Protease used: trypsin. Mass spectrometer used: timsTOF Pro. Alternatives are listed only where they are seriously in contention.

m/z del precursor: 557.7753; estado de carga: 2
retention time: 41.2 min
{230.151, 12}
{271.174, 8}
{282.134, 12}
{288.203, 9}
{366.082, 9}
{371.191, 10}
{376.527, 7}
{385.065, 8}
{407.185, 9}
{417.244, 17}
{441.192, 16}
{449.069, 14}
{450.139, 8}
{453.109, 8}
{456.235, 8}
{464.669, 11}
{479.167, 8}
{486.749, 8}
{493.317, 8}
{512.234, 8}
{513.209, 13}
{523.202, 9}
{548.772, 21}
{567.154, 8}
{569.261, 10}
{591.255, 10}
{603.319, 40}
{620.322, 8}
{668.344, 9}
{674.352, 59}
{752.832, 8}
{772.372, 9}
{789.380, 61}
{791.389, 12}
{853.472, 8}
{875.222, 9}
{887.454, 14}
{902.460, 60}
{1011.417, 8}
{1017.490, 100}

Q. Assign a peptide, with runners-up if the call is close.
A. PDIDAWELR
Probability correct: 0.99
Next best: -

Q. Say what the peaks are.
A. 288.203 [y2], 417.244 [y3], 603.319 [y4], 674.352 [y5], 789.380 [y6], 902.460 [y7], 1017.490 [y8], 441.192 [b4], 512.234 [b5], 271.174 [y2-NH3], 772.372 [y6-NH3], 548.772 [precursor-H2O^2+]